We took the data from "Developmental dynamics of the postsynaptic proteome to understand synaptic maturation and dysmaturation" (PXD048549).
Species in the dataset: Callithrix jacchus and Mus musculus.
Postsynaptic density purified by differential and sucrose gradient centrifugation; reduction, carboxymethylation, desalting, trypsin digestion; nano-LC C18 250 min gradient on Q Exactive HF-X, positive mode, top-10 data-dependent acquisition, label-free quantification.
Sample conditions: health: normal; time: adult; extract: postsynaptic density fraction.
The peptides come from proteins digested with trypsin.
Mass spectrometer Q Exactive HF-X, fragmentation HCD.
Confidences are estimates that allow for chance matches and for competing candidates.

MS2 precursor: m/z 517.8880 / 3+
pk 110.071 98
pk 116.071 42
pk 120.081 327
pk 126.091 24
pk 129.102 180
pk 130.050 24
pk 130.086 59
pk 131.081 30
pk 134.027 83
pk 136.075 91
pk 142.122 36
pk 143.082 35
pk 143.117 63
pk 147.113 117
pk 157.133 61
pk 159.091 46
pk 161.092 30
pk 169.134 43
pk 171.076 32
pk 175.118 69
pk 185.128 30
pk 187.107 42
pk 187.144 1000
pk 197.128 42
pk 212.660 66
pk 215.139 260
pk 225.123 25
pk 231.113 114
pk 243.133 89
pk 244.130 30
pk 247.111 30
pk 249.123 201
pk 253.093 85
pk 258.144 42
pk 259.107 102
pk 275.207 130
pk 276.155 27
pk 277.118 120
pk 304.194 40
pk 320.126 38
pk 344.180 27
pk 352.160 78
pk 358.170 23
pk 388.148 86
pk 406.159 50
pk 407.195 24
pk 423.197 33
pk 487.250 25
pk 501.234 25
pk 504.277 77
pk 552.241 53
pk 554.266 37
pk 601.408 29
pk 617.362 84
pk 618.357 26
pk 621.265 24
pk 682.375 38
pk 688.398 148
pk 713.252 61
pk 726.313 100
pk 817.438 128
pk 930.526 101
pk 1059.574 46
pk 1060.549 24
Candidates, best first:
1. DHVAEC(+58.01)LGDFMEK: 0.99
Modifications: carboxymethylation on C6 | Molecular formula: C65H98N16O24S2 | Matched intensity: 25% | Backbone bonds with an ion: 10 of 12 | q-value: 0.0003 | Observed mass: 1550.642 Da | Peptide ends: one end was not made by the enzyme
Interpreted peaks: immonium F (120.081); y1-18 (129.102); y1 (147.113); y6 (726.313); immonium H (110.071); b2 (253.093); b3 (352.160); b6 (713.252); y1-17 (130.086); b5 (552.241); y2-18 (258.144); internal GDF (320.126); y4 (554.266); b4 (423.197); y2 (276.155); y3 (407.195)